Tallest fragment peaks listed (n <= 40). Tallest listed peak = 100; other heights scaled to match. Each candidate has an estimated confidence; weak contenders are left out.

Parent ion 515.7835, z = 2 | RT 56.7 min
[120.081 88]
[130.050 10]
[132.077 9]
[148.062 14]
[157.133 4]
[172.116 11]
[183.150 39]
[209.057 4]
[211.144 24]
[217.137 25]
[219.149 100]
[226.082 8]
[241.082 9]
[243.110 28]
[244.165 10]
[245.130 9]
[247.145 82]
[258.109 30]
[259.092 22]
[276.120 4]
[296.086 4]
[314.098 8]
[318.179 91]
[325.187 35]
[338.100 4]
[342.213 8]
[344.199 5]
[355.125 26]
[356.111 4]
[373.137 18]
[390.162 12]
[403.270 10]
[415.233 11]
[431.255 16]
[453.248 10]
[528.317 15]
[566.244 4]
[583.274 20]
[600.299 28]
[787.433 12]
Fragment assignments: 148.062 y1; 276.120 y2; 390.162 y3; 600.299 y5; 247.145 b2; 318.179 b3; 528.317 b5; 130.050 y1-H2O; 258.109 y2-H2O; 259.092 y2-NH3; 373.137 y3-NH3; 583.274 y5-NH3; 219.149 a2; 183.150 internal LP-CO; 211.144 internal LP; 243.110 internal NQ; 325.187 internal PIN; 453.248 internal PINQ; 120.081 imm(F)
Best match: FVALPINQE (0.99)
Elemental formula: C48H75N11O14 | Theoretical neutral mass: 1029.5495 Da | Precursor mass error: +2.9 ppm | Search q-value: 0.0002 | Observed mass: 1029.552 Da

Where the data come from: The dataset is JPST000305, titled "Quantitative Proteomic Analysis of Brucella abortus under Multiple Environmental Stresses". This one is from Brucella abortus. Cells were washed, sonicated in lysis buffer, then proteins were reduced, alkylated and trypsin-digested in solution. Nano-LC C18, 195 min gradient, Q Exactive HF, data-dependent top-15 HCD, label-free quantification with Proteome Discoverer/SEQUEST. Sample details: strain: 104-M; material: cells. Proteins were subjected to digestion with trypsin.